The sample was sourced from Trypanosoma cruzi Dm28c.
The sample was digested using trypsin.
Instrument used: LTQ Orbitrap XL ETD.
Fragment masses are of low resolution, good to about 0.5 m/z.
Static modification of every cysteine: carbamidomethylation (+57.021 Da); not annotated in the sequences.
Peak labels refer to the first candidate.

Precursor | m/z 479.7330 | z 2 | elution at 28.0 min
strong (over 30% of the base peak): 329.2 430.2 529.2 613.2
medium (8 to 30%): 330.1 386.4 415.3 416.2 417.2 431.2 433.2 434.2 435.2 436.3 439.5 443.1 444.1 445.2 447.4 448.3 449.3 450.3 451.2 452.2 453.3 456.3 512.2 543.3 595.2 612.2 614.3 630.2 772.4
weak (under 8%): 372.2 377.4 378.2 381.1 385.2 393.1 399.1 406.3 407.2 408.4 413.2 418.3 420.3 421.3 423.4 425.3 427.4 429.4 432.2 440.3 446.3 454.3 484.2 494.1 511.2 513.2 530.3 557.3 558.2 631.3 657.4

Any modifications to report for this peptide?
Negative.

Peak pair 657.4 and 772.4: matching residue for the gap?
They sit 115.0 apart, and that matches aspartate (D) (residue mass 115.0).

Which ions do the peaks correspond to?
329.2 (y3 +PGR); 430.2 (y4 +T); 543.3 (y5 +L); 657.4 (y6 +N); 772.4 (y7 +D); 416.2 (b4); 529.2 (b5 +L); 630.2 (b6 +T); 413.2 (y4-NH3); 399.1 (b4-NH3); 511.2 (b5-H2O); 512.2 (b5-NH3); 612.2 (b6-H2O); 613.2 (b6-NH3); 431.2 (y4 iso1); 513.2 (b5-NH3 iso1); 530.3 (b5 iso1); 614.3 (b6-NH3 iso1); 631.3 (b6 iso1)

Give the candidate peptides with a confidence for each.
GEDNLTPGR (near certain)

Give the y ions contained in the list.
y3, y4, y5, y6 and y7.

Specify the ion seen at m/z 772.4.
Peak at m/z 772.4, assigned y7: the last 7 residues (DNLTPGR), charge 1+.

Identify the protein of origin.
Putative retrotransposon hot spot (RHS) protein (C4B63_37g419, A0A2V2V7Y4), residues 116 to 124.

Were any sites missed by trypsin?
Count: 0.